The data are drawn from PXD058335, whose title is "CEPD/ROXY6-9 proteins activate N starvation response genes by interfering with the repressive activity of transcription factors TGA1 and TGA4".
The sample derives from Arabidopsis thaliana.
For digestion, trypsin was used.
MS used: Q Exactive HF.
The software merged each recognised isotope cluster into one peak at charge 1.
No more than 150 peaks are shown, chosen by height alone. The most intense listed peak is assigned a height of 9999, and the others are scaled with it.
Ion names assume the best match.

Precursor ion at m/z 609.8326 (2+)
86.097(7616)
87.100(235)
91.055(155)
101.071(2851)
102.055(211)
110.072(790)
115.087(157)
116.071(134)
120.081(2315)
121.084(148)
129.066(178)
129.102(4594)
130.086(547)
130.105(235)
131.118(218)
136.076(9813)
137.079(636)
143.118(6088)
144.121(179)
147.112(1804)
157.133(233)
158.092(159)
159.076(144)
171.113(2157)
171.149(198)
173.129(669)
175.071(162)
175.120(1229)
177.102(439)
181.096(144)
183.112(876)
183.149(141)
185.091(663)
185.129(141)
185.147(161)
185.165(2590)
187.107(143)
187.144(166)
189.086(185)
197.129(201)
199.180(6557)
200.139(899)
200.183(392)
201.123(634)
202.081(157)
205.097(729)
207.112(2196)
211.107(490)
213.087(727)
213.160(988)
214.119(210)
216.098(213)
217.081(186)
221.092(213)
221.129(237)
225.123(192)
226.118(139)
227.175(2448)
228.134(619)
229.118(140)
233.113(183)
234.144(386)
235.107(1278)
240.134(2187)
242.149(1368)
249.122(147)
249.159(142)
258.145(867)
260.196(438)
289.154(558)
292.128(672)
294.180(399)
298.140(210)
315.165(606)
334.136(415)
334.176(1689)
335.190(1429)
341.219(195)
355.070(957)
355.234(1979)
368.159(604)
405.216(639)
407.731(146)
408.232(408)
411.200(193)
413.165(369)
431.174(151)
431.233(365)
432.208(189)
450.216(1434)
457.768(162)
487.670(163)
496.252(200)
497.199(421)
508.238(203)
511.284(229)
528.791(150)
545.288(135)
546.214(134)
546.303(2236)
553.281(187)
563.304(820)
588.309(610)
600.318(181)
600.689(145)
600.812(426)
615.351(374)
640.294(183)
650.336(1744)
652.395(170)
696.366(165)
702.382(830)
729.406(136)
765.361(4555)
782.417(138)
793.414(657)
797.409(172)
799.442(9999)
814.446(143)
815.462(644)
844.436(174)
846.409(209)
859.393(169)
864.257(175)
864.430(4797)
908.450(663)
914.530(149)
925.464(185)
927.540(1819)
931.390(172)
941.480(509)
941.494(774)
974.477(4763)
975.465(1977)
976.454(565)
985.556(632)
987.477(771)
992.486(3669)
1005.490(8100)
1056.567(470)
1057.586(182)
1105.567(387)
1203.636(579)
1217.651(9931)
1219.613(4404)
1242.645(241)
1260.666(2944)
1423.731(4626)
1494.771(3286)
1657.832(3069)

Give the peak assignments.
86.097 (immonium L/I) | 87.100 (immonium L/I M+1) | 101.071 (immonium Q) | 129.102 (y1-H2O) | 130.086 (y1-NH3) | 130.105 (y1-H2O M+1) | 147.112 (y1) | 199.180 (a2) | 200.183 (a2 M+1) | 227.175 (b2) | 234.144 (y2) | 335.190 (y3) | 341.219 (int(LQV)) | 355.234 (b3) | 431.174 (int(DSLD)) | 432.208 (y4-H2O) | 450.216 (y4) | 545.288 (y5-H2O) | 553.281 (y10++) | 563.304 (y5) | 650.336 (y6) | 765.361 (y7) | 846.409 (y8-H2O) | 864.430 (y8) | 974.477 (y9-H2O) | 975.465 (y9-NH3) | 992.486 (y9) | 1105.567 (y10)

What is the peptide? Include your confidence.
LLQVDSLDTSK - confident, 99%

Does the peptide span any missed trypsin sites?
Missed sites: 0.